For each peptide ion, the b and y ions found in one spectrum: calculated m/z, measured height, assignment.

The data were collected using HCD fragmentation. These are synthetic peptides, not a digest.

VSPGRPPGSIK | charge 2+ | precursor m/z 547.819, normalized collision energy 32
147.113	118	y1
187.108	138	b2
260.197	22	y2
454.769	999	y9^2
497.283	17	b5
498.285	285	y10^2
598.356	48	y6
811.478	41	y8
835.442	31	b9
908.531	315	y9
948.526	43	b10
995.563	52	y10

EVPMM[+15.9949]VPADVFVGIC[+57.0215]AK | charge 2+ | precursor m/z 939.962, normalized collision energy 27
147.113	25	y1
218.150	12	y2
378.181	71	y3
548.286	66	y5
588.808	21	y11^2
604.247	56	b5
647.354	49	y6
703.315	70	b6
711.860	17	y13^2
777.380	21	y14^2
794.423	78	y7
825.906	999	y15^2
875.440	26	y16^2
893.491	52	y8
1176.608	999	y11
1275.677	130	y12
1422.712	42	y13
1650.805	20	y15

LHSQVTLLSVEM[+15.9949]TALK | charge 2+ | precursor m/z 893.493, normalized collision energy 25
147.113	89	y1
251.150	999	b2
338.182	233	b3
466.241	175	b4
565.309	440	b5
708.360	142	y6
779.441	451	b7
836.951	223	y15^2
1007.544	501	y9
1120.628	143	y10
1221.676	419	y11
1320.744	173	y12
1535.835	222	y14

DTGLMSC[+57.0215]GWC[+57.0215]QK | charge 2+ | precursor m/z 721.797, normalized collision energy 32
147.113	111	y1
217.082	171	b2
274.103	560	b3
275.171	114	y2
387.187	318	b4
419.670	27	y6^2
435.202	547	y3
463.186	69	y7^2
518.228	66	b5
528.707	34	y8^2
605.260	19	b6
621.281	118	y4
678.303	381	y5
838.333	324	y6
925.365	999	y7
1056.406	815	y8
1169.490	56	y9
1226.511	137	y10

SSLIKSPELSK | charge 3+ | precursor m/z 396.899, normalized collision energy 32
147.113	460	y1
175.071	431	b2
234.145	481	y2
287.166	148	y5^2
288.155	46	b3
347.229	390	y3
394.729	288	y7^2
451.271	150	y8^2
476.271	150	y4
507.813	58	y9^2
529.334	39	b5
551.329	59	y10^2
573.324	719	y5
616.366	37	b6
660.356	999	y6
788.451	603	y7
901.535	93	y8